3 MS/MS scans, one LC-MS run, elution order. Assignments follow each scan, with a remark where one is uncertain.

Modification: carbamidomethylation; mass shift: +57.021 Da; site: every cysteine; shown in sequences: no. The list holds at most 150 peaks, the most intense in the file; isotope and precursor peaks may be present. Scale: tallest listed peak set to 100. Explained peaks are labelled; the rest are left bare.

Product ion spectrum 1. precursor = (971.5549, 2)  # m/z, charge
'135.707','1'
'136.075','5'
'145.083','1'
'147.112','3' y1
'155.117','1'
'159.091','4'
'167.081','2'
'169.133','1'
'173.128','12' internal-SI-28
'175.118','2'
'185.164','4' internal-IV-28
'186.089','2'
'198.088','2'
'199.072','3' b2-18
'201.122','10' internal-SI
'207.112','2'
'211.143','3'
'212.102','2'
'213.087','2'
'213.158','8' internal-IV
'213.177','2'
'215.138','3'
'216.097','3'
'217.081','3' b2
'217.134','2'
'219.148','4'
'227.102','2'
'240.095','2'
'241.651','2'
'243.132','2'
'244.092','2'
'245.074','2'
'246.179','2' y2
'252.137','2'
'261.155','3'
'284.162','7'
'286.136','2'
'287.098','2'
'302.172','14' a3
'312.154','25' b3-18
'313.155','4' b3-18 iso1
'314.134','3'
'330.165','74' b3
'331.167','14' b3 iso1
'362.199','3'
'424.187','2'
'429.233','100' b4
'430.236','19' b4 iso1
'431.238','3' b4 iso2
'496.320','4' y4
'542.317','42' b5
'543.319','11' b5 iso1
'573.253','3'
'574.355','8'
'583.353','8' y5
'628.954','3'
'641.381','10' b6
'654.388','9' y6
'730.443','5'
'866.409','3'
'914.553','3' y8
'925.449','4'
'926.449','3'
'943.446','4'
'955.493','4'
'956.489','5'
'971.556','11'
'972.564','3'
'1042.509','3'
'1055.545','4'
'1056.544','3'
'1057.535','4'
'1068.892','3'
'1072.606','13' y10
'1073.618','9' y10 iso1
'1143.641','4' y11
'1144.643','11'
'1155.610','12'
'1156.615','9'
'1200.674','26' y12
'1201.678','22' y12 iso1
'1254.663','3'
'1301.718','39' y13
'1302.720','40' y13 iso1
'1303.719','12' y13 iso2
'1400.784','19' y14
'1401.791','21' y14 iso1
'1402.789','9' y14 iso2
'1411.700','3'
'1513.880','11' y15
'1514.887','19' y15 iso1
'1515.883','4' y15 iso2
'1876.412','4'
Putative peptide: (+42.01)-SSIVLVTGATGFIASHIVK
Posterior probability: 50%
Also possible: (+42.01)-SSLVLVTGATGFIASHIVK - 50%
Precursor neutral mass: 1941.095 Da

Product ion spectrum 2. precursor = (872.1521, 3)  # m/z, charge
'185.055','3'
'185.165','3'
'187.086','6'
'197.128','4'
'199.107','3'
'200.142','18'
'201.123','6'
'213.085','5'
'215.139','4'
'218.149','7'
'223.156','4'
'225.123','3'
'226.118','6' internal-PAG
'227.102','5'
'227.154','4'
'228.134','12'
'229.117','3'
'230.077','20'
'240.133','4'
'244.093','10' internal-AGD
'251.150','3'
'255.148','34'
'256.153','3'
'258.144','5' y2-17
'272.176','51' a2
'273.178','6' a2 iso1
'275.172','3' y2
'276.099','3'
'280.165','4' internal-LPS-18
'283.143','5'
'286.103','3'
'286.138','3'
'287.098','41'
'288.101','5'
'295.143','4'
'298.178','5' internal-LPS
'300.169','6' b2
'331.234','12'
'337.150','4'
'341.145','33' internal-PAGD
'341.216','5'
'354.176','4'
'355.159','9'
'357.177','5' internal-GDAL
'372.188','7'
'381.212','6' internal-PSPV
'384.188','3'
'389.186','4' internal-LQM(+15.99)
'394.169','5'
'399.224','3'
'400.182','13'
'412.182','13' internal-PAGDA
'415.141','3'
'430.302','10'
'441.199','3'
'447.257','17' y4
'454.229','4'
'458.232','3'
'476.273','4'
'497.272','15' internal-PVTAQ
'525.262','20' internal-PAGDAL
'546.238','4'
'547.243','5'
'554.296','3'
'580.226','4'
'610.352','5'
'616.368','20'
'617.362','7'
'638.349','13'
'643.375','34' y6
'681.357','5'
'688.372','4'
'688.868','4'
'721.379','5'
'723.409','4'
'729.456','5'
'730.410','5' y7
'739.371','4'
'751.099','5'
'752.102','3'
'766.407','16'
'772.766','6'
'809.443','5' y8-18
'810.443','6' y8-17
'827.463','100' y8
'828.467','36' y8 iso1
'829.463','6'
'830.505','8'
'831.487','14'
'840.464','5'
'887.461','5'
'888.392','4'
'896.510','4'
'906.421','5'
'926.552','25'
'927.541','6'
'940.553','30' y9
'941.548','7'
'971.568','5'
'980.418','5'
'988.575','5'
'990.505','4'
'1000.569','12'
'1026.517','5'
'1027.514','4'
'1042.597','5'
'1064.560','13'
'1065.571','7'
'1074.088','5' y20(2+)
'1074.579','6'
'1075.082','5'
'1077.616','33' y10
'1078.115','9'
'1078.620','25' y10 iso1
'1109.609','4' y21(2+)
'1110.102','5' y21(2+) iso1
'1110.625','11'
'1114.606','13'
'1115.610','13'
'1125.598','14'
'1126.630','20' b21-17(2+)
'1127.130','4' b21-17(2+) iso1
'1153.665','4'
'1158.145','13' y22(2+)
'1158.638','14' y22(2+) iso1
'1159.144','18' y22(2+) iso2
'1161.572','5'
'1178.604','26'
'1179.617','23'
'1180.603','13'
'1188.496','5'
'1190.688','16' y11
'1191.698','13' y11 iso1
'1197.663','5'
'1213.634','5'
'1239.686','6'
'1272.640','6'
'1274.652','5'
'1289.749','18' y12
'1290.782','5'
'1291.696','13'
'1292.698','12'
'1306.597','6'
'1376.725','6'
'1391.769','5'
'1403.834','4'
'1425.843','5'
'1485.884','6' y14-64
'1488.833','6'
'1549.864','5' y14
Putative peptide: WLPAGDALLQM(+15.99)IVIHLPSPVTAQK
Posterior probability: 99%
Also possible: -
Mods: oxidation on M11 | Theoretical neutral mass: 2613.4353 Da | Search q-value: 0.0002 | Precursor neutral mass: 2613.434 Da | Order not fixed by the main ion series: W1-L2, G5-Q10, M11-I12, P19-V20, T21-A22, Q23-K24

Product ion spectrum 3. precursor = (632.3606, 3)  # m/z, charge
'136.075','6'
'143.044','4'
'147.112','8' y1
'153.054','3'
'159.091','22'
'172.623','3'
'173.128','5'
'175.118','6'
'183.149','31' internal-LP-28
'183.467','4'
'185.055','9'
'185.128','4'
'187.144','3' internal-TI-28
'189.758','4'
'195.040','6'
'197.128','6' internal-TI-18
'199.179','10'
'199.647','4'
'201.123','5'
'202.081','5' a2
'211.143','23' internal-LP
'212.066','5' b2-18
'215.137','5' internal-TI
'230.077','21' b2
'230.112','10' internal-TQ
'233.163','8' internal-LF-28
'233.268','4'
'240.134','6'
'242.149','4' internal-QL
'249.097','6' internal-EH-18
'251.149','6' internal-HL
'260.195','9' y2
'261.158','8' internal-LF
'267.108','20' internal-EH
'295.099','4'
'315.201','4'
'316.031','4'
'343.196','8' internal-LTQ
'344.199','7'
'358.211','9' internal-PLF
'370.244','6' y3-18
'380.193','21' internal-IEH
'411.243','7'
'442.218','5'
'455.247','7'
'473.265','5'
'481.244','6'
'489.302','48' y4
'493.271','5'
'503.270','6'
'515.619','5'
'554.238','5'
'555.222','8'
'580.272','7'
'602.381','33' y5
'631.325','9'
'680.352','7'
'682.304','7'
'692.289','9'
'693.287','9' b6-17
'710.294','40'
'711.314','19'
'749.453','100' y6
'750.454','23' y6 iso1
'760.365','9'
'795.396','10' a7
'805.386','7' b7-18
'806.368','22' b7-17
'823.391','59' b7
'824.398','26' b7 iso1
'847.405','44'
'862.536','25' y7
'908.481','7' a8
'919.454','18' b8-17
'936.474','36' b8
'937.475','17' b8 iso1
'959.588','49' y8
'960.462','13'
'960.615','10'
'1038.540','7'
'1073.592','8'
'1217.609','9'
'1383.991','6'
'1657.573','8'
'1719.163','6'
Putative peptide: DNTIEHLLPLFLTQLK
Posterior probability: 99%
Also possible: -
Mods: none | Theoretical neutral mass: 1894.0564 Da | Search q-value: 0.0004 | Precursor neutral mass: 1894.060 Da | Order not fixed by the main ion series: D1-N2, T3-L7, T13-Q14

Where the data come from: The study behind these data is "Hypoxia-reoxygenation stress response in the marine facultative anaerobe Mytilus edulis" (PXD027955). Origin (species): Mytilus edulis. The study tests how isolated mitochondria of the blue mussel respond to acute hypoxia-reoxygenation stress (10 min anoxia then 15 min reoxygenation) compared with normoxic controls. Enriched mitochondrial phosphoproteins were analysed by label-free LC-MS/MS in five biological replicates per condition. Sample details: material: digestive gland mitochondria; extract: phosphoprotein enrichment; treatment: normoxic control. The protease here was trypsin. Spectra were acquired on Q Exactive.